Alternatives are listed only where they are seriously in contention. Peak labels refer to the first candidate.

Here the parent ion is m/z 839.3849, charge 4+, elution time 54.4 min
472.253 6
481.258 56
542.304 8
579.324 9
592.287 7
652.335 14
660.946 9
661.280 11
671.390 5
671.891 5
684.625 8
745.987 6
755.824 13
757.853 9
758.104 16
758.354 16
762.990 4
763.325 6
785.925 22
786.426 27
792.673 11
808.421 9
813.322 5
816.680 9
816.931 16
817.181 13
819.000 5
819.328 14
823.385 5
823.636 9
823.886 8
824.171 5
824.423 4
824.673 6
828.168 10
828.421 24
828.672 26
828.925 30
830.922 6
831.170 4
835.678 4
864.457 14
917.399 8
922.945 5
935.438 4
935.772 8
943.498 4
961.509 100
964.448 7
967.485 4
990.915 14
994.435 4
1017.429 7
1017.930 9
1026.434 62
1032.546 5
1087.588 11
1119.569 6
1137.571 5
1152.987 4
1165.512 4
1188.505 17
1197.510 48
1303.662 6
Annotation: 579.324 is y5, 864.457 is y8 +PST, 961.509 is y9 +P, 481.258 is y9^2, 1032.546 is y10 +A, 1119.569 is y11 +S, 1303.662 is y13 +PS, 652.335 is y13^2, 922.945 is y18^2, 935.438 is y26^3, 964.448 is y27^3 +S, 757.853 is y28^4 +H, 755.824 is b12^2, 917.399 is b15^2 +PPE, 990.915 is b16^2 +M[+15.9949], 660.946 is b16^3, 1026.434 is b17^2 +A, 684.625 is b17^3, 745.987 is b19^3 +PS, 1197.510 is b21^2 +SA, 943.498 is y9-18, 472.253 is y9-18^2, 1017.429 is b17-18^2, 1152.987 is b20-18^2, 1188.505 is b21-18^2, 823.385 is p-64^4, 661.280 is b16^3 isotope, 758.104 is y28^4 isotope, 758.354 is y28^4 2nd isotope, 823.636 is p-64^4 isotope, 823.886 is p-64^4 2nd isotope, 935.772 is y26^3 isotope, 1017.930 is b17-18^2 isotope
Likeliest peptide: YYHSPTNTVHM[+15.9949]YPPEM[+15.9949]APSSAPPSTPPTHK
Assignment confidence: 90%
Mods: oxidation on M11 and oxidation on M16; Chemical formula: C149H216N38O47S2; Theoretical neutral mass: 3353.5121 Da; Error: -0.5 ppm; Intensity explained: 63%; Bond coverage: 12 of 29; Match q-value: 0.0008; From protein: Ubiquitin carboxyl-terminal hydrolase 8 (Usp8, Q80U87)

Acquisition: organism=Mus musculus. Cross-linking mass spectrometry of mouse hippocampal synaptosomes cross-linked with DSSO to map synaptic protein complexes. Three biologically independent replicates were analysed, each fractionated by strong cation exchange. Peptides were produced with trypsin as the protease. Recorded with CID fragmentation (instrument: LTQ Orbitrap).